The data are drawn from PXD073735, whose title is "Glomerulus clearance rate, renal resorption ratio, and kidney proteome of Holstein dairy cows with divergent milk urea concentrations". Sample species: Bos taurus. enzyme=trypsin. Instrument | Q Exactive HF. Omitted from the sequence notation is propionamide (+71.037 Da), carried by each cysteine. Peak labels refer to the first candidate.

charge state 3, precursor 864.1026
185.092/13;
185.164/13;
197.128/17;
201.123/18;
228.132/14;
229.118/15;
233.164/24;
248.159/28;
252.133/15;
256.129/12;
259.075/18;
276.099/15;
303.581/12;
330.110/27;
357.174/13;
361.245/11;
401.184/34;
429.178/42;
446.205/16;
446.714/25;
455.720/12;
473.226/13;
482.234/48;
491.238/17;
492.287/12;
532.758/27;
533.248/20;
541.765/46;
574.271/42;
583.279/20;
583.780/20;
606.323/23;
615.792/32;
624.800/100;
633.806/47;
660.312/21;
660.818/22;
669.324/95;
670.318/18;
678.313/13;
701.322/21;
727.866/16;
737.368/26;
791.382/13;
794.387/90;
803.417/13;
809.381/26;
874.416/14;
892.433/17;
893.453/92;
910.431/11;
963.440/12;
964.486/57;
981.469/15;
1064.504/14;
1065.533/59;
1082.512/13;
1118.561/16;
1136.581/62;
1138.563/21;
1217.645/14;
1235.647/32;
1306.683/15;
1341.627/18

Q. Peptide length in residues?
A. A total of 25 residues.

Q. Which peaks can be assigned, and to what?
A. 248.159: y2 | 361.245: y3 | 492.287: y4 | 606.323: y5 | 737.368: y6 | 794.387: y7 | 893.453: y8 | 964.486: y9 | 1065.533: y10 | 1136.581: y11 | 1235.647: y12 | 1306.683: y13 | 276.099: b2 | 446.205: b4 | 809.381: b7 | 910.431: b8 | 981.469: b9 | 1082.512: b10 | 1118.561: y11-18 | 1217.645: y12-18 | 259.075: b2-17 | 330.110: b3-17 | 429.178: b4-17 | 791.382: b7-18 | 892.433: b8-18 | 1064.504: b10-18 | 228.132: AVG internal

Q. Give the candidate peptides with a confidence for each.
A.
1. QM(ox)AVSYITATTTAVATAVGMNMLTK	99%

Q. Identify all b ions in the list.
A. b2, b4, b7, b8, b9 and b10.

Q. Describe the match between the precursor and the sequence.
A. Taking 864.1024 as the calculated m/z, the error equals +0.3 ppm.

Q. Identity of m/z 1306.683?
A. m/z 1306.683 corresponds to y13, i.e. the last 13 residues (AVATAVGMNMLTK), charge 1+.